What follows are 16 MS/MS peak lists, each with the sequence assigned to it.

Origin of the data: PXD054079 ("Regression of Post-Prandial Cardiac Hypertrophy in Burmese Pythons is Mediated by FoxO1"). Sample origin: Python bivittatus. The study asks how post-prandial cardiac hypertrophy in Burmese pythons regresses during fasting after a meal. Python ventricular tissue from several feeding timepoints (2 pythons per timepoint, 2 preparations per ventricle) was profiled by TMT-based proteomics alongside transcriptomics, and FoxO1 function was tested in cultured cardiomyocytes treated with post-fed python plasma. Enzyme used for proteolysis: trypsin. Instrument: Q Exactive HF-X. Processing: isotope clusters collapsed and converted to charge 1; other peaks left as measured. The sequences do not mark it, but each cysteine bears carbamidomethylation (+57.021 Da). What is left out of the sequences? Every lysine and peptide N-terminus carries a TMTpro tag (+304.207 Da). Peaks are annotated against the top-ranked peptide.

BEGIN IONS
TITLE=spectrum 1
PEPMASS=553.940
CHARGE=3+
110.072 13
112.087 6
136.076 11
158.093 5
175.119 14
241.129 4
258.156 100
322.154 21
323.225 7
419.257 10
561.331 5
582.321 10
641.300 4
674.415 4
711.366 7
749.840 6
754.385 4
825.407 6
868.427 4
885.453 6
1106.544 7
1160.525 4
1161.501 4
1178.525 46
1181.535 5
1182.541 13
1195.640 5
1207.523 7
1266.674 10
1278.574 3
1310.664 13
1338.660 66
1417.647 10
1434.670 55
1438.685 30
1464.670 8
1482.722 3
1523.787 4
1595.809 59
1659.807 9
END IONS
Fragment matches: {"imm(R-NH3)": 112.087, "imm(Y)": 136.076, "y1-NH3": 158.093, "y1": 175.119, "y2-CH4SO": 258.156, "y2": 322.154, "b1": 419.257, "b2": 582.321, "b3": 711.366, "b4": 825.407, "y7-CH4SO": 885.453, "a8": 1310.664, "b8": 1338.660, "precursor": 1659.807}
Candidate sequences:
* NYENLREDM[Oxidation]R (99%)
Elemental formula: C62[13C]7H111N19[15N]2O24S
Theoretical neutral mass: 1658.8007 Da
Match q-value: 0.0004

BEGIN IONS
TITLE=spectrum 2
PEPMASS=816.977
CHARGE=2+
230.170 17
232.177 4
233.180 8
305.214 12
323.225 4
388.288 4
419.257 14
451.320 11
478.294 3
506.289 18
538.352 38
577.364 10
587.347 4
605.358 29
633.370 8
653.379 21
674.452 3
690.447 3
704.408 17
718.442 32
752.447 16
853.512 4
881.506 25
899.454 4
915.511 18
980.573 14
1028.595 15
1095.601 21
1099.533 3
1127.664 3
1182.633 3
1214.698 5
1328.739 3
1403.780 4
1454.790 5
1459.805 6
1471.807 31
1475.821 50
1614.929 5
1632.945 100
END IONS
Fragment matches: {"intact tag": 305.214, "b1": 419.257, "y1": 451.320, "a2": 478.294, "b2": 506.289, "y2": 538.352, "a3": 577.364, "b3-H2O": 587.347, "b3": 605.358, "y3": 653.379, "a4": 690.447, "b4": 718.442, "y4": 752.447, "a5": 853.512, "b5": 881.506, "y5": 915.511, "b6": 980.573, "y6": 1028.595, "b7": 1095.601, "y7": 1127.664, "b8": 1182.633, "y8": 1214.698, "precursor": 1632.945}
Candidate sequences:
* NSVLYVDSK (99%)
Elemental formula: C61[13C]14H123N13[15N]4O22
Theoretical neutral mass: 1631.9380 Da
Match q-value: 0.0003

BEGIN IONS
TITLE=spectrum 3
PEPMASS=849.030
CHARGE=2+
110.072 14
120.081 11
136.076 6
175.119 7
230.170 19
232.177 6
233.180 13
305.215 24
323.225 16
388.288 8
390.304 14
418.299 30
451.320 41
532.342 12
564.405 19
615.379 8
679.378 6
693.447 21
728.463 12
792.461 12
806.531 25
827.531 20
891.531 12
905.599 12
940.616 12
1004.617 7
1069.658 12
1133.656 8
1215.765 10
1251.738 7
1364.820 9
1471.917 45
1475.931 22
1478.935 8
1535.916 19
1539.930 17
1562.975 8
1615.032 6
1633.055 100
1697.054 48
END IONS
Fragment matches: {"intact tag": 305.215, "a1": 390.304, "b1": 418.299, "y1": 451.320, "b2": 532.342, "y2": 564.405, "b3-CH4SO": 615.379, "b3": 679.378, "y3": 693.447, "b4-CH4SO": 728.463, "b4": 792.461, "y4": 806.531, "b5-CH4SO": 827.531, "b5": 891.531, "y5": 905.599, "b6-CH4SO": 940.616, "b6": 1004.617, "b7-CH4SO": 1069.658, "b7": 1133.656, "y8-CH4SO": 1215.765, "precursor": 1697.054}
Candidate sequences:
* INM[Oxidation]LVIELK (99%)
Elemental formula: C65[13C]14H139N13[15N]4O20S
Theoretical neutral mass: 1696.0454 Da
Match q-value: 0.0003

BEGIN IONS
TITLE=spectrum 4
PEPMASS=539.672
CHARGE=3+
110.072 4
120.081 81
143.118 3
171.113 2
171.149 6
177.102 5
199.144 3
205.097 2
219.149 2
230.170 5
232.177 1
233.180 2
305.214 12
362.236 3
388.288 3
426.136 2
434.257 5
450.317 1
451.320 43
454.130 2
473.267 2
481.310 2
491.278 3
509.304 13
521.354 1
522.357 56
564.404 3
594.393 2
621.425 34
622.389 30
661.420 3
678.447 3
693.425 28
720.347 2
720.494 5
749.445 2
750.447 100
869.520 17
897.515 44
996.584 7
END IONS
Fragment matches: {"imm(F)": 120.081, "VA-CO internal": 143.118, "VA internal": 171.113, "VV-CO internal": 171.149, "GF-CO internal": 177.102, "VV internal": 199.144, "GF internal": 205.097, "intact tag": 305.214, "b1": 362.236, "y1": 451.320, "a2": 481.310, "b2": 509.304, "y2": 522.357, "a3": 594.393, "y3": 621.425, "b3": 622.389, "b4": 693.425, "y4": 720.494, "b5": 750.447, "a6": 869.520, "b6": 897.515, "b7": 996.584}
Candidate sequences:
* GFLAGFVVAK (99%)
Elemental formula: C66[13C]14H127N13[15N]4O17
Theoretical neutral mass: 1615.9947 Da
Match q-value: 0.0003

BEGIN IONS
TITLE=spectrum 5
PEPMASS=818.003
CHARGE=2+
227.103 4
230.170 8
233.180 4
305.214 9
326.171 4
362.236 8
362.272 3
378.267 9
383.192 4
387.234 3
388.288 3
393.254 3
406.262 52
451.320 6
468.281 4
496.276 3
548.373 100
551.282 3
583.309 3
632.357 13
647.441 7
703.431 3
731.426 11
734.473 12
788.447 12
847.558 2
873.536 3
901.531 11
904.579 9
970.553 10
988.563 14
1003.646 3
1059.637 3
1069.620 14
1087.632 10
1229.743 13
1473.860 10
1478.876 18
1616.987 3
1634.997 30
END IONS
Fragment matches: {"PE internal": 227.103, "intact tag": 305.214, "PEV internal": 326.171, "a1": 378.267, "PEVG internal": 383.192, "b1": 406.262, "y1": 451.320, "PEVGI internal": 496.276, "y2": 548.373, "PEVGIS internal": 583.309, "b3": 632.357, "y3": 647.441, "a4": 703.431, "b4": 731.426, "y4": 734.473, "b5": 788.447, "y5": 847.558, "a6": 873.536, "b6": 901.531, "y6": 904.579, "b7-H2O": 970.553, "b7": 988.563, "y7": 1003.646, "a8": 1059.637, "b8-H2O": 1069.620, "b8": 1087.632, "y9": 1229.743, "precursor": 1634.997}
Candidate sequences:
* TPEVGISVPK (99%)
Elemental formula: C62[13C]14H129N13[15N]4O21
Theoretical neutral mass: 1633.9900 Da
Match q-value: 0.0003

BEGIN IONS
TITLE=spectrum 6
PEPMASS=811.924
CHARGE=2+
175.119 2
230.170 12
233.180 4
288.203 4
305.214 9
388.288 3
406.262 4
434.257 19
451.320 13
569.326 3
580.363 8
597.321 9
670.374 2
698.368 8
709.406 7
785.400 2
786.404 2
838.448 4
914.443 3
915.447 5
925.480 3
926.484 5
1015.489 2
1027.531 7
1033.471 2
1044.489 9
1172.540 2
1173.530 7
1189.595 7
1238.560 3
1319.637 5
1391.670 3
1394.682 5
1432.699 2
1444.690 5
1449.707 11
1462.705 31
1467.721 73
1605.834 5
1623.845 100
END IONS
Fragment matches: {"intact tag": 305.214, "a1": 406.262, "b1": 434.257, "y1": 451.320, "a2": 569.326, "y2": 580.363, "b2": 597.321, "a3": 670.374, "b3": 698.368, "y3": 709.406, "b4": 785.400, "y4": 838.448, "b5": 914.443, "y5": 925.480, "y7": 1189.595}
Candidate sequences:
* EYTSEEEK (99%)
Elemental formula: C58[13C]14H113N11[15N]4O26
Theoretical neutral mass: 1621.8332 Da
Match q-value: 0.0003

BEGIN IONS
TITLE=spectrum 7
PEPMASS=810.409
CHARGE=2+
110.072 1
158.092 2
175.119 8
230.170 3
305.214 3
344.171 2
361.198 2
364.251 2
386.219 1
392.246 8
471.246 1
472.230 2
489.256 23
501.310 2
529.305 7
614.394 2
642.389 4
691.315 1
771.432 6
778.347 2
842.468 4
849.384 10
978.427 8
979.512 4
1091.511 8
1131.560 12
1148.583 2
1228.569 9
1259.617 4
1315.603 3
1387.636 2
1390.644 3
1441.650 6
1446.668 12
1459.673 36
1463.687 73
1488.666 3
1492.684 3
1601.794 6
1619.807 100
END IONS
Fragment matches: {"imm(H)": 110.072, "y1-NH3": 158.092, "y1": 175.119, "intact tag": 305.214, "y2-NH3": 344.171, "y2": 361.198, "a1": 364.251, "b1": 392.246, "y3-H2O": 471.246, "y3-NH3": 472.230, "y3": 489.256, "a2": 501.310, "b2": 529.305, "a3": 614.394, "b3": 642.389, "y5": 691.315, "b4": 771.432, "y6": 778.347, "b5": 842.468, "y7": 849.384, "y8": 978.427, "y9": 1091.511, "b8": 1131.560, "y10": 1228.569, "b9": 1259.617, "precursor": 1619.807}
Candidate sequences:
* SHLEASSDQWR (99%)
Elemental formula: C63[13C]7H107N19[15N]2O23
Theoretical neutral mass: 1618.8024 Da
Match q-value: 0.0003

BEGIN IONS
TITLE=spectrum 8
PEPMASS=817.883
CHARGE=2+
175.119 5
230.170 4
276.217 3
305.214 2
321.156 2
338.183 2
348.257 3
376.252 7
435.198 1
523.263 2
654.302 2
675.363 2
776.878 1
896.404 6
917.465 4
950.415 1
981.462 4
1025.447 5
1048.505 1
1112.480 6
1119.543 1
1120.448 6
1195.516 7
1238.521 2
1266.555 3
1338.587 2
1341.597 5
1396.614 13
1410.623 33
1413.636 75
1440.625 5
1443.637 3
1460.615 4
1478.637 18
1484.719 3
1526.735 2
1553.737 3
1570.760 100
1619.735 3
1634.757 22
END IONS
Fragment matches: {"y1": 175.119, "intact tag": 305.214, "y2-NH3": 321.156, "y2": 338.183, "a1": 348.257, "b1": 376.252, "y3-NH3": 435.198, "y4": 523.263, "y5": 654.302, "b4-CH4SO": 675.363, "y7": 896.404, "b6-CH4SO": 917.465, "b6": 981.462, "y8": 1025.447, "b7-CH4SO": 1048.505, "y9": 1112.480, "b8-CH4SO": 1119.543, "y10-CH4SO": 1195.516, "precursor": 1634.757}
Candidate sequences:
* AM[Oxidation]SENQMANYR (90%)
Elemental formula: C60[13C]7H108N18[15N]2O23S2
Theoretical neutral mass: 1633.7513 Da
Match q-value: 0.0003

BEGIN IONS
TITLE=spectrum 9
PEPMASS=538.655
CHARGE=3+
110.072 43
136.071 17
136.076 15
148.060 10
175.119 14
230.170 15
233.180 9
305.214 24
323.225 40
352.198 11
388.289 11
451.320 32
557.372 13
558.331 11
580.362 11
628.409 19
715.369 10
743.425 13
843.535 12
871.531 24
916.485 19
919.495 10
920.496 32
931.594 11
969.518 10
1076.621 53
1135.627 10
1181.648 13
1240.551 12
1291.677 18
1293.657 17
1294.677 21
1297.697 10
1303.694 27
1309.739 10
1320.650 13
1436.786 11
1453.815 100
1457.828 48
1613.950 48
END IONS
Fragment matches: {"imm(Y)": 136.076, "intact tag": 305.214, "b3²⁺": 323.225, "y1": 451.320, "b2-NH3": 557.372, "y2": 580.362, "b3-NH3": 628.409, "y3": 743.425, "a5": 843.535, "b5": 871.531, "y5": 969.518, "y7-H2O": 1135.627, "precursor": 1613.950}
Candidate sequences:
* RLAPEYEK (99%)
Elemental formula: C61[13C]14H122N14[15N]4O20
Theoretical neutral mass: 1612.9434 Da
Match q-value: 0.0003

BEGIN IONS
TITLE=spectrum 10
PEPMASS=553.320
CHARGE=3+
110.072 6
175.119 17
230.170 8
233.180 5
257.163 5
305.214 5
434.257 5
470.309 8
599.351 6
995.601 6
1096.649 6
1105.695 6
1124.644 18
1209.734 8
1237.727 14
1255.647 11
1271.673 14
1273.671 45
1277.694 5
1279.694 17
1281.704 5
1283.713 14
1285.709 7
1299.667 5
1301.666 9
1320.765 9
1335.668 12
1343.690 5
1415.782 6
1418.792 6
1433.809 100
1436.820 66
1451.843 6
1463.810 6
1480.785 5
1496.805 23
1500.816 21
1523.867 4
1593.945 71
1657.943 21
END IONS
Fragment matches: {"y1": 175.119, "y2-NH3": 257.163, "intact tag": 305.214, "b1": 434.257, "y4-CH4SO": 470.309, "y5-CH4SO": 599.351, "b3": 995.601, "a4": 1096.649, "b4": 1124.644, "a5": 1209.734, "b5": 1237.727, "b6-CH4SO": 1320.765, "precursor": 1657.943}
Candidate sequences:
* EKEELM[Oxidation]VR (90%)
Elemental formula: C59[13C]14H126N14[15N]4O22S
Theoretical neutral mass: 1656.9366 Da
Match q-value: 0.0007

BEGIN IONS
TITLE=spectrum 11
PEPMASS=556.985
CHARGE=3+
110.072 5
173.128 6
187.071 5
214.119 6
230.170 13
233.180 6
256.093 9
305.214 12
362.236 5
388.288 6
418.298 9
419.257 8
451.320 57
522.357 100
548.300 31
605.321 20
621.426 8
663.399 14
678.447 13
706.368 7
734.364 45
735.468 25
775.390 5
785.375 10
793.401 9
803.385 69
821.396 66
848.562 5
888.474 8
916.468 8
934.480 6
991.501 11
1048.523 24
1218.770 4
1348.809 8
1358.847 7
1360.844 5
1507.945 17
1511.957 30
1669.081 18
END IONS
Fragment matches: {"GE internal": 187.071, "GGV internal": 214.119, "intact tag": 305.214, "b1": 362.236, "b2": 419.257, "y1": 451.320, "y2": 522.357, "b3": 548.300, "b4": 605.321, "y3": 621.426, "y4": 678.447, "a5": 706.368, "b5": 734.364, "y5": 735.468, "a6": 793.401, "b6-H2O": 803.385, "b6": 821.396, "b7-H2O": 916.468, "b7": 934.480, "b8": 991.501, "b9": 1048.523}
Candidate sequences:
* GGEGESLGGVAK (99%)
Elemental formula: C59[13C]14H123N15[15N]4O24
Theoretical neutral mass: 1667.9339 Da
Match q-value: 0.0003

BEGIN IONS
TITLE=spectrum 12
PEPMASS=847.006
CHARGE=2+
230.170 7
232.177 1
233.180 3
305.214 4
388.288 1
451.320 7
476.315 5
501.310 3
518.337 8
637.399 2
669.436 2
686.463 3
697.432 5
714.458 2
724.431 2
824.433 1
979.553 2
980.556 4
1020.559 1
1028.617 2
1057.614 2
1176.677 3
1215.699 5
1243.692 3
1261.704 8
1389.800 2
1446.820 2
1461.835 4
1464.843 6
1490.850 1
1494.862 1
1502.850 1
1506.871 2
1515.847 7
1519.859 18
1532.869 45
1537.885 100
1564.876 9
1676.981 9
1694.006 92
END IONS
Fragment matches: {"intact tag": 305.214, "y1": 451.320, "b2-NH3": 501.310, "b2": 518.337, "y2": 637.399, "a4": 686.463, "b4-NH3": 697.432, "b4": 714.458, "y3": 724.431, "y6": 979.553}
Candidate sequences:
* GRPVPSASWK (90%)
Elemental formula: C65[13C]14H127N17[15N]4O19
Theoretical neutral mass: 1691.9968 Da
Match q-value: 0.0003

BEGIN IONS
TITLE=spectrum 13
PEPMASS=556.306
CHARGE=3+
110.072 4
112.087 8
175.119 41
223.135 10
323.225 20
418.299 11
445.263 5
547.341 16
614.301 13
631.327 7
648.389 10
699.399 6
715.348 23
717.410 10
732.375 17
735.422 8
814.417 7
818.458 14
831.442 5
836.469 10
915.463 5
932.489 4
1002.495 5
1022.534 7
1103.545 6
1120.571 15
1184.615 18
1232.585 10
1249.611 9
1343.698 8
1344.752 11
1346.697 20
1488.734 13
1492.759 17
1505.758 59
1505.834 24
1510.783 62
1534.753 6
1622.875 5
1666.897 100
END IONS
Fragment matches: {"imm(R-NH3)": 112.087, "y1": 175.119, "y3²⁺": 223.135, "b1": 418.299, "y3": 445.263, "b2": 547.341, "y5-NH3": 614.301, "y5": 631.327, "b3": 648.389, "y6-NH3": 715.348, "b4-H2O": 717.410, "y6": 732.375, "b4": 735.422, "y7-NH3": 814.417, "b5-H2O": 818.458, "y7": 831.442, "b5": 836.469, "y8-NH3": 915.463, "y8": 932.489, "y9-NH3": 1002.495, "y10-NH3": 1103.545, "y10": 1120.571, "y11-NH3": 1232.585, "y11": 1249.611, "precursor": 1666.897}
Candidate sequences:
* IETSTVTGENRR (99%)
Elemental formula: C62[13C]7H120N20[15N]2O25
Theoretical neutral mass: 1665.8971 Da
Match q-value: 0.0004

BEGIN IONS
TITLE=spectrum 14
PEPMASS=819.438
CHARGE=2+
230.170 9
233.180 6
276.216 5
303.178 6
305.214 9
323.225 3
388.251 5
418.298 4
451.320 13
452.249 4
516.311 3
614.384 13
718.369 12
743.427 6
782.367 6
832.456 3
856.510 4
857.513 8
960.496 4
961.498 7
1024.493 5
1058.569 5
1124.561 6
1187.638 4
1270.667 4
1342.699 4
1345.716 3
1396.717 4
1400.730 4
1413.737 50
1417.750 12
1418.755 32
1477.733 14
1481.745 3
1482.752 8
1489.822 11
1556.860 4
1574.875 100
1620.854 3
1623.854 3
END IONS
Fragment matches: {"intact tag": 305.214, "y1": 451.320, "b1": 452.249, "b2-CH4SO": 516.311, "y2": 614.384, "b4-CH4SO": 718.369, "y3": 743.427, "b4": 782.367, "y4": 856.510, "b6-CH4SO": 960.496, "b6": 1024.493, "y6": 1058.569}
Candidate sequences:
* M[Oxidation]QSDLEYK (90%)
Elemental formula: C59[13C]14H118N12[15N]4O23S
Theoretical neutral mass: 1636.8628 Da
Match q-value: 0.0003

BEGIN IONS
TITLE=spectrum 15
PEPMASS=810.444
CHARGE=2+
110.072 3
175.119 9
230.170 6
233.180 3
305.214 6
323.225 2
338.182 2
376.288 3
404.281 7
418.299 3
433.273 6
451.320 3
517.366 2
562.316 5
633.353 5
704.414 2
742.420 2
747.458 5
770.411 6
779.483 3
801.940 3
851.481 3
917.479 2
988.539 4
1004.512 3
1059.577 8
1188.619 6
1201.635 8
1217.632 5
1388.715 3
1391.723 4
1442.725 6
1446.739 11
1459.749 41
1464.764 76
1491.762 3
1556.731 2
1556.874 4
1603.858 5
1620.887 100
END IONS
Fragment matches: {"imm(H)": 110.072, "y1": 175.119, "intact tag": 305.214, "b1": 433.273, "b2": 562.316, "b3": 633.353, "a4": 742.420, "b4": 770.411, "b5": 917.479, "b6": 1004.512}
Candidate sequences:
* QEAHFSLTVQR (90%)
Elemental formula: C65[13C]7H115N19[15N]2O21
Theoretical neutral mass: 1618.8752 Da
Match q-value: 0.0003

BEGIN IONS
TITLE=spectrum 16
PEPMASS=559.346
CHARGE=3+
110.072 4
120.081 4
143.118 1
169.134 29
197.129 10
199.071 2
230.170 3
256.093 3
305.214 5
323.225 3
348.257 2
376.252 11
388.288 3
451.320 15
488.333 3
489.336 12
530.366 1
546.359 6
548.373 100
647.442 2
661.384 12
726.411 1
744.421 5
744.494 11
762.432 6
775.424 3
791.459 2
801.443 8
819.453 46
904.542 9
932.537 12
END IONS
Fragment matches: {"PV-CO internal": 169.134, "PV internal": 197.129, "intact tag": 305.214, "a1": 348.257, "b1": 376.252, "y1": 451.320, "b2": 489.336, "y2-H2O": 530.366, "b3": 546.359, "y2": 548.373, "y3": 647.442, "b4": 661.384, "b5-H2O": 744.421, "y4": 744.494, "b5": 762.432, "a6": 791.459, "b6-H2O": 801.443, "b6": 819.453, "a7": 904.542, "b7": 932.537}
Candidate sequences:
* ALGDTGIPVPK (99%)
Elemental formula: C64[13C]14H132N14[15N]4O21
Theoretical neutral mass: 1675.0166 Da
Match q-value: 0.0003